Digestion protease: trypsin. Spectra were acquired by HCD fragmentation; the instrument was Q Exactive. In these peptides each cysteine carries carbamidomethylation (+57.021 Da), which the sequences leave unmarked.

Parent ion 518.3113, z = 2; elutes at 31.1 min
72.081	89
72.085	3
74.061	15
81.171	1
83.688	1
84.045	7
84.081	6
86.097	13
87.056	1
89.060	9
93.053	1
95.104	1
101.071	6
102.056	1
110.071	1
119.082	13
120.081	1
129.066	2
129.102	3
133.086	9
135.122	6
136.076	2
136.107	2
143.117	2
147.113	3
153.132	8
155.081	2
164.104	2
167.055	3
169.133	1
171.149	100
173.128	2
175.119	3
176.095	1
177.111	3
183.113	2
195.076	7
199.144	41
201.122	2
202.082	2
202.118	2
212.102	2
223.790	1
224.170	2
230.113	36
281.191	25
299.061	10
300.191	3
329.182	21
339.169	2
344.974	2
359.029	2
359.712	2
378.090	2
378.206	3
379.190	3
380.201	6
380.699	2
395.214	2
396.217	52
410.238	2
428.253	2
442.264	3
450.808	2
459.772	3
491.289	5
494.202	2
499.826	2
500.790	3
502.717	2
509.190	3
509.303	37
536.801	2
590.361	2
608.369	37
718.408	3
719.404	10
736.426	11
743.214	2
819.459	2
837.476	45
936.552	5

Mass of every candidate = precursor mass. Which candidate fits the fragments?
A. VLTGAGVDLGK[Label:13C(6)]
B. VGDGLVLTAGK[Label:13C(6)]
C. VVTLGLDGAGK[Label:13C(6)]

C = VVTLGLDGAGK[Label:13C(6)].

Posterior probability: 0.95
Peak annotations:
ion	m/z
Imm-V	72.081
Imm-T	74.061
Imm-L/I	86.097
int(GA-CO)	101.071
int(GA)	129.066
y1-H2O	135.122
y1-NH3	136.107
y1	153.132
a2	171.149
int(VT-CO)	173.128
int(VT-H2O)	183.113
b2	199.144
int(VT)	201.122
y3	281.191
b3	300.191
y8-H2O++	359.712
y9-H2O++	410.238
y10-H2O++	459.772
p-H2O++	509.303
y8-NH3	719.404
y8	736.426
y9-H2O	819.459
y9	837.476
y10	936.552